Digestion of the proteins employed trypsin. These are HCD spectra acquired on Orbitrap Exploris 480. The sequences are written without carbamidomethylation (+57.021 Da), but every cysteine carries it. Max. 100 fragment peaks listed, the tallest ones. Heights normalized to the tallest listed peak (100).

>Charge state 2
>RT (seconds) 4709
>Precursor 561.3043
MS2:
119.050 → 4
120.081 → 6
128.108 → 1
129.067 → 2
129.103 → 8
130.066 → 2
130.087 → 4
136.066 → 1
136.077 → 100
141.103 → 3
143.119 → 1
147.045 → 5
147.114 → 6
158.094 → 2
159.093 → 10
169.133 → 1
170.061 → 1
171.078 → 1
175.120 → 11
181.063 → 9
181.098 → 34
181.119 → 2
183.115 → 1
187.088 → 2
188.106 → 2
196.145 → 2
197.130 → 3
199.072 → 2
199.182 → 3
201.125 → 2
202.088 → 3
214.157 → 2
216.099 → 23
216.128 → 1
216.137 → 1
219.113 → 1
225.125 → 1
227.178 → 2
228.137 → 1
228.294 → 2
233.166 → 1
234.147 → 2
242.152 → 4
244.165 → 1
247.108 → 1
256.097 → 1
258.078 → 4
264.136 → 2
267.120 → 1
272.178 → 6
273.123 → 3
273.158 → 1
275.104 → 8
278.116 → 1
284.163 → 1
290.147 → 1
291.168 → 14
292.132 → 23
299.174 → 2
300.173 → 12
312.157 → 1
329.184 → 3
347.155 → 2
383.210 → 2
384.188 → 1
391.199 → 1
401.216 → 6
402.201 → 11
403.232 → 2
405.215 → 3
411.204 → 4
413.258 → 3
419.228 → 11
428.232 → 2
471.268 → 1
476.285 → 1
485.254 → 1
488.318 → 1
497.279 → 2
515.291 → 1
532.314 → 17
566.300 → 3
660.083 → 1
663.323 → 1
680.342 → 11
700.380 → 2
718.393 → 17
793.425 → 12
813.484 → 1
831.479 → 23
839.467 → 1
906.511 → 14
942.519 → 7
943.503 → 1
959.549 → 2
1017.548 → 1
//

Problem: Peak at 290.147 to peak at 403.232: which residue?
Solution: The gap equals 113.085 and corresponds to leucine or isoleucine (L/I), which has a residue mass of 113.084.

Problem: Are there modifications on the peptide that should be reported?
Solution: Nope.

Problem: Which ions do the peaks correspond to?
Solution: 136.077 immonium Y | 158.094 y1-17 | 175.120 y1 | 188.106 a2 | 199.072 b2-17 | 216.099 b2 | 273.123 y2-17 | 290.147 y2 | 312.157 b3-17 | 329.184 b3 | 391.199 LNY internal | 403.232 y3 | 566.300 y4 | 680.342 y5 | 793.425 y6 | 906.511 y7 | 1017.548 y8-17

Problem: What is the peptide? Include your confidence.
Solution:
#1 SQLLNYIDR (confidence 0.99)

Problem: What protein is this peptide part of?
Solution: DNA replication licensing factor MCM7 (MCM7, Q60GE6), residues 388 to 396.

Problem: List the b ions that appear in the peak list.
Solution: b2 and b3.

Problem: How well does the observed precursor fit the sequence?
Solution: Error in ppm: +5.7 (calculated m/z 561.3011).

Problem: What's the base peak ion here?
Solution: The ion at m/z 136.077 is immonium Y, corresponding to the immonium ion of tyrosine.